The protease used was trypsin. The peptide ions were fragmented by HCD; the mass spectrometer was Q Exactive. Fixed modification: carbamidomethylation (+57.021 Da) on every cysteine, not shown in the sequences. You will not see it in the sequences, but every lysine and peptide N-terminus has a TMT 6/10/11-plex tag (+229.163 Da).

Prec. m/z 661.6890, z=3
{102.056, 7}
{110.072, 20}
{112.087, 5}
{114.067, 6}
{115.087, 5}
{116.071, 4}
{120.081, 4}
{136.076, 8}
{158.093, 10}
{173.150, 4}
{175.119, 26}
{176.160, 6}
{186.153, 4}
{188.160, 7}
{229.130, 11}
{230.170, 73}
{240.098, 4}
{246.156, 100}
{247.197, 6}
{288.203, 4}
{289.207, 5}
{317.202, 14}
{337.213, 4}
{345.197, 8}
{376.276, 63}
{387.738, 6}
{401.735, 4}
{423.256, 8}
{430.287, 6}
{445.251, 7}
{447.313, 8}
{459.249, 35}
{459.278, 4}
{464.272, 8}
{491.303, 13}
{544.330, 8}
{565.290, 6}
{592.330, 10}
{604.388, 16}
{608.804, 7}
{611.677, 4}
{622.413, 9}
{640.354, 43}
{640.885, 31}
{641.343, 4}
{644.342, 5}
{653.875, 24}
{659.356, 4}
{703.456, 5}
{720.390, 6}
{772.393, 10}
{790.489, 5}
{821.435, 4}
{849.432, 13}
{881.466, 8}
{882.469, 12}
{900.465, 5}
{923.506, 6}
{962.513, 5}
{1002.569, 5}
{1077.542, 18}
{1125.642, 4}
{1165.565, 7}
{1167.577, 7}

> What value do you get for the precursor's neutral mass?
Evaluating 3 × (m/z − 1.00728) gives 1982.045 Da.

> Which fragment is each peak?
- 376.276: y1 +K
- 491.303: y2 +D
- 246.156: y2^2+
- 604.388: y3 +L
- 703.456: y4 +V
- 790.489: y5 +S
- 317.202: b1 +S
- 430.287: b2 +L
- 337.213: b4^2+ +SR
- 401.735: b5^2+ +E
- 459.249: b6^2+ +D
- 1002.569: y7-64
- 900.465: b6-17
- 289.207: a1
- 640.354: parent-64^3+
- 102.056: immonium E
- 112.087: immonium R-17
- 230.170: whole tag

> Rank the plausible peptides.
SLSREDM[Oxidation]ESVLDK (0.99)
Probable second peptide in the scan: SFQQELDAR [z=2] - y1 175.119, b2 464.272, b3 592.330, b4 720.390, b5 849.432, b6 962.513, b7 1077.542